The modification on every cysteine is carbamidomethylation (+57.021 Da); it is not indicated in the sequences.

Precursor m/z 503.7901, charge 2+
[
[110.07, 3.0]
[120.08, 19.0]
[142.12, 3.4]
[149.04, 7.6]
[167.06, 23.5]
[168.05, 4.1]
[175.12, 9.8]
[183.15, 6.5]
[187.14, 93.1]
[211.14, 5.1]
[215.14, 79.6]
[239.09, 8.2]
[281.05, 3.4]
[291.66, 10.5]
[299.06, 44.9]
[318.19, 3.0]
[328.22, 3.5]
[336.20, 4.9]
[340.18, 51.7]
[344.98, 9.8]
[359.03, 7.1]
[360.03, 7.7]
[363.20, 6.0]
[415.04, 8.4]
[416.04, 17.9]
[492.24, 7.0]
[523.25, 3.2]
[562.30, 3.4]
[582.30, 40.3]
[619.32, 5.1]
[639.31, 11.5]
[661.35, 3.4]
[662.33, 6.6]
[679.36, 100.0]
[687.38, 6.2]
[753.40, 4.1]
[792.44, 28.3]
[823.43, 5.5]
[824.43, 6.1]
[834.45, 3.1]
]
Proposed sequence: TLLPPFYR (confidence 95%)
PTMs: none
Formula: C50H75N11O11
Matched intensity: 67%
Bond coverage: 4 of 7
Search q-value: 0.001
Protein match: Predicted importin 9 (A0A0F7SGH0)
Residues: 297-304
Protein's organism: Phaffia rhodozyma
Peak identities:
120.08,imm. F
175.12,y1
183.15,int(LP-CO)
187.14,a2
211.14,int(LP)
215.14,b2
291.66,y4++
328.22,b3
340.18,y5++
582.30,y4
662.33,y5-NH3
679.36,y5
792.44,y6

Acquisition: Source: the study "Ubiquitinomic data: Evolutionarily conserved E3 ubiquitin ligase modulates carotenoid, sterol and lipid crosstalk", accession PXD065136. Taxon: Phaffia rhodozyma. The digest was prepared with trypsin. Instrument: Q Exactive HF-X; fragmentation: HCD.